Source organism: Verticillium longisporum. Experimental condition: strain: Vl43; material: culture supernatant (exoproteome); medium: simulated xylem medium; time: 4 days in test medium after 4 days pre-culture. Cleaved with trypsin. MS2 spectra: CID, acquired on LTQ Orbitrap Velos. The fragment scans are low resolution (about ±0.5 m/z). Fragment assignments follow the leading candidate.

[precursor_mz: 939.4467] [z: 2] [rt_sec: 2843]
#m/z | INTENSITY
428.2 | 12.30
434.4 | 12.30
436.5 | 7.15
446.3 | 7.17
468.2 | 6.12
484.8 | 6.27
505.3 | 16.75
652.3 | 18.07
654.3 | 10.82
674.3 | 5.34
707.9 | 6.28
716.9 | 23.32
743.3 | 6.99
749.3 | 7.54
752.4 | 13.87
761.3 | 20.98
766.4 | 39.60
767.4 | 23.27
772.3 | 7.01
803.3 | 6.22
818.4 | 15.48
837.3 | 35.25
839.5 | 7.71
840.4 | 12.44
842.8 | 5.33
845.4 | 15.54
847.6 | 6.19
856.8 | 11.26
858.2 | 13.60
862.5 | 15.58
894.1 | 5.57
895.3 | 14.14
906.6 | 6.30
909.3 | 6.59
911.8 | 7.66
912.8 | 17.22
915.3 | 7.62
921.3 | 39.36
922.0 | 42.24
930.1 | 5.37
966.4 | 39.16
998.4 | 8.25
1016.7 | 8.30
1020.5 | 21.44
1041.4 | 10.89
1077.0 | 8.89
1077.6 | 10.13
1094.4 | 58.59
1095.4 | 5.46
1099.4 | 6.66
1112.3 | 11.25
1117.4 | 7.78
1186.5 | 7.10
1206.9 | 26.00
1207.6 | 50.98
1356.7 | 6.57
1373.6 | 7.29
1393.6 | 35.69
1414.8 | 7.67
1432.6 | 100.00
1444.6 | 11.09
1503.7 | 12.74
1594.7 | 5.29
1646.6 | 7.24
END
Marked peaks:
mz,ion
434.4,y4
505.3,y5 +A
652.3,y6 +F
766.4,y7 +N
837.3,y8 +A
966.4,y9 +E
1094.4,y10 +Q
1207.6,y11 +L
1393.6,y12 +W
818.4,y15(2+) +GNA
1041.4,b9
1373.6,b12 +ANF
1444.6,b13 +A
749.3,y7-NH3
468.2,b5-NH3
654.3,b6-NH3
1356.7,b12-NH3
1503.7,a14
1095.4,y10 13C
Matches:
1) LEGNAWLQEANFASDGR - 99%
Modified residues: none; Elemental formula: C81H120N24O28; Calculated mass: 1876.8704 Da; Error: +4.5 ppm; Matched intensity: 39%; Neutral mass: 1876.879 Da; Stretches of unproven order: L1-E2, G3-A5, S14-R17